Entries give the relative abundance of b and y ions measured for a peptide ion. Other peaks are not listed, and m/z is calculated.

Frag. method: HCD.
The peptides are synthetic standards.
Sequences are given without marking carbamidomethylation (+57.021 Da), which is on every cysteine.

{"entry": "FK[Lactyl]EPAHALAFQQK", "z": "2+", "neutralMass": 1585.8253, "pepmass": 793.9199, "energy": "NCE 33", "ions": [[147.1128,323,"y1"],[275.1714,159,"y2"],[348.1918,1000,"b2"],[403.2299,182,"y3"],[403.2320,182,"y7^2+"],[471.7614,233,"y8^2+"],[477.2344,553,"b3"],[550.2984,242,"y4"],[555.8063,239,"y10^2+"],[621.3355,321,"y5"],[645.3243,73,"b5"],[720.3857,106,"y12^2+"],[734.4196,276,"y6"],[782.3832,200,"b6"],[805.4567,489,"y7"],[853.4203,186,"b7"],[942.5156,344,"y8"],[966.5043,281,"b8"],[1037.5415,232,"b9"],[1110.6055,996,"y10"],[1184.6099,233,"b10"],[1239.6481,348,"y11"],[1312.6685,132,"b11"]]}

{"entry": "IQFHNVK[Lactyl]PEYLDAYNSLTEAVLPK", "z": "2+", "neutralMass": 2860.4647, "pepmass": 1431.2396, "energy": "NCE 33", "ions": [[147.1128,159,"y1"],[242.1499,150,"b2"],[244.1656,686,"y2"],[357.2496,203,"y3"],[456.3181,54,"y4"],[526.2772,235,"b4"],[527.3552,81,"y5"],[640.3202,472,"b5"],[656.3978,52,"y6"],[739.3886,640,"b6"],[778.8908,62,"b12^2+"],[814.4094,95,"b13^2+"],[939.5047,1000,"b7"],[996.4785,106,"b16^2+"],[1165.6000,85,"b9"],[1234.6677,62,"y11"],[1441.7474,63,"b11"],[1627.8115,94,"b13"],[1922.9746,174,"y17"]]}

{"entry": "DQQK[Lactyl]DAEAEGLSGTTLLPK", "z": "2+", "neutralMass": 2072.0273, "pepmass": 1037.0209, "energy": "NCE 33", "ions": [[147.1128,266,"y1"],[244.0928,748,"b2"],[244.1656,1000,"y2"],[357.2496,222,"y3"],[372.1514,391,"b3"],[470.3337,84,"y4"],[572.2675,246,"b4"],[729.4505,75,"y7"],[758.3315,73,"b6"],[816.4825,203,"y8"],[986.5881,242,"y10"],[1115.6306,156,"y11"],[1186.6677,237,"y12"],[1501.7744,116,"y15"]]}

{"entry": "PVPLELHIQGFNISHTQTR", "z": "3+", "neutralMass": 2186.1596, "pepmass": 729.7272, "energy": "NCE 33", "ions": [[175.1190,311,"y1"],[197.1284,440,"b2"],[276.1666,117,"y2"],[321.6695,115,"y5^2+"],[365.1855,97,"y6^2+"],[404.2252,60,"y3"],[505.2729,262,"y4"],[552.2833,42,"y9^2+"],[642.3318,291,"y5"],[644.8233,68,"y11^2+"],[701.3653,87,"y12^2+"],[729.3638,270,"y6"],[729.9088,708,"b13^2+"],[769.8948,504,"y13^2+"],[826.4368,180,"y14^2+"],[842.4479,66,"y7"],[890.9581,189,"y15^2+"],[947.5001,163,"y16^2+"],[956.4908,195,"y8"],[956.5074,195,"b17^2+"],[996.0265,1000,"y17^2+"],[1103.5592,97,"y9"],[1160.5807,446,"y10"],[1288.6393,560,"y11"],[1401.7234,253,"y12"],[1538.7822,75,"y13"]]}

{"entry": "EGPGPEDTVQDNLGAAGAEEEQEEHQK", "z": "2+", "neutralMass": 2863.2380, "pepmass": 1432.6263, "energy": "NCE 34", "ions": [[275.1714,308,"y2"],[412.2303,812,"y3"],[438.1983,132,"b5"],[541.2729,402,"y4"],[670.3155,310,"y5"],[798.3741,189,"y6"],[927.4166,180,"y7"],[1056.4592,289,"y8"],[1185.5018,207,"y9"],[1256.5389,353,"y10"],[1313.5604,699,"y11"],[1384.5975,460,"y12"],[1455.6346,301,"y13"],[1512.6561,1000,"y14"],[1739.7831,221,"y16"]]}

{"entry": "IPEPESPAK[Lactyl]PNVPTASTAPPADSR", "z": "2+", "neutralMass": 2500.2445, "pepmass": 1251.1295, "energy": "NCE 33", "ions": [[175.1190,232,"y1"],[262.1510,250,"y2"],[642.3206,429,"y6"],[653.3141,179,"b6"],[1081.5398,175,"y21^2+"],[1170.5750,613,"y12"],[1232.6157,324,"b11"],[1480.7390,1000,"y15"]]}